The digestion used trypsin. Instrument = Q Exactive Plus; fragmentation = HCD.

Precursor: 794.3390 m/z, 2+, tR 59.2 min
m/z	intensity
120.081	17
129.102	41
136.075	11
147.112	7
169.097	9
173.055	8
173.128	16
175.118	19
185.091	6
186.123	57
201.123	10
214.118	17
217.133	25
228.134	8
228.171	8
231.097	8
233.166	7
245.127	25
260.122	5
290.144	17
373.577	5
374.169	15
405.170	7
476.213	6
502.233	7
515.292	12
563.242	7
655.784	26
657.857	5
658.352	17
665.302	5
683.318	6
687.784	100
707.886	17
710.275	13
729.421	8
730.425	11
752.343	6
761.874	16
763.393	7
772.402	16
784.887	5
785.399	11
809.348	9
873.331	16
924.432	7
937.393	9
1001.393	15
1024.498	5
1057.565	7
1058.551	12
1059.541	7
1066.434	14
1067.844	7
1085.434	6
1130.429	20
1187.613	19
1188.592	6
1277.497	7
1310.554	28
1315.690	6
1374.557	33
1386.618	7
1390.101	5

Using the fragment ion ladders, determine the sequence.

Precursor m/z = 794.3390, charge = 2+, neutral mass = 1586.663 Da.

y series, read from the C-terminus, starting from water plus a proton (19.018):
y1 175.118: +156.100 = R
y2 290.144: +115.026 = D
y3 405.170: +115.026 = D
y4 476.213: +71.043 = A
y5 563.242: +87.029 = S
y6 710.275: +147.033 = M(+15.99)
y7 873.331: +163.056 = Y
y8 1001.393: +128.062 = Q
y9 1130.429: +129.036 = E
y10 1277.497: +147.068 = F
y11 1374.557: +97.060 = P
Delta mass, final y ion to intact peptide (MH+): 213.11 = tentatively G + R, or N + V, order unknown

Putting the steps together: [213.11 Da]PFEQYM[Oxidation]SADDR. This is not a full sequence.

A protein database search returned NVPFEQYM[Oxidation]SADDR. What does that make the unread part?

213.11: NV, 213.111 by calculation
Calculated mass 1586.667 Da; observed 1586.663 Da.

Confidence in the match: 99%
Ions assigned: [(175.118, "y1"), (290.144, "y2"), (405.170, "y3"), (476.213, "y4"), (563.242, "y5"), (710.275, "y6"), (873.331, "y7"), (1001.393, "y8"), (1130.429, "y9"), (1277.497, "y10"), (1374.557, "y11"), (687.784, "y11++"), (214.118, "b2"), (937.393, "y8-CH4SO"), (1066.434, "y9-CH4SO"), (1310.554, "y11-CH4SO"), (655.784, "y11-CH4SO++"), (186.123, "a2"), (217.133, "PF-CO internal"), (245.127, "PF internal"), (374.169, "PFE internal"), (120.081, "immonium F"), (136.075, "immonium Y")]